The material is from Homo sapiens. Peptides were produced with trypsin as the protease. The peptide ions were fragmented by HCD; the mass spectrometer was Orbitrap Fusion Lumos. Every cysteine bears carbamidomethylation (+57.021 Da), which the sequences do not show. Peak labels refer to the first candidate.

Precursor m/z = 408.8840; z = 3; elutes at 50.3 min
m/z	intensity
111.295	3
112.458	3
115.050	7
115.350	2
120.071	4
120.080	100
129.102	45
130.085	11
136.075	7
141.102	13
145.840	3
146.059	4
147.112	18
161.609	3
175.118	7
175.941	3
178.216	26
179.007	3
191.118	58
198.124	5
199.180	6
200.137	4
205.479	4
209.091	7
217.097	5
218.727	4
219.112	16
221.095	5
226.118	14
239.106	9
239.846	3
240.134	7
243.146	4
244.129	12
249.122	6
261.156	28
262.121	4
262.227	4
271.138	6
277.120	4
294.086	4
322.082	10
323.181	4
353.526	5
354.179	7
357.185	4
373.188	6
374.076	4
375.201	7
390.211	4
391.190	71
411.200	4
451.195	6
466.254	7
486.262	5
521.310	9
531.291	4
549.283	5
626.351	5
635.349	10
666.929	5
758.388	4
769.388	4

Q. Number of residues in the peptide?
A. A total of 9 residues.

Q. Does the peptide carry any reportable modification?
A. Modified: yes (a diglycine remnant of ubiquitin on K4).

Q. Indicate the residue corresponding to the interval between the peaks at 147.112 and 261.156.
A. The residue mass of asparagine (N) is 114.043, which matches the gap of 114.044.

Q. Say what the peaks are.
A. 147.11 y1, 261.16 y2, 521.31 y4, 635.35 y5, 219.11 b2, 129.10 y1-H2O, 130.09 y1-NH3, 243.15 y2-H2O, 244.13 y2-NH3, 390.21 y3-H2O, 191.12 a2, 249.12 internal FE-CO, 262.12 internal FN, 277.12 internal FE, 357.19 internal K(+114.04)N, 375.20 internal NIF, 120.08 imm(F)

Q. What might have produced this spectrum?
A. AFEK(+114.04)NIFNK
Estimated confidence: confident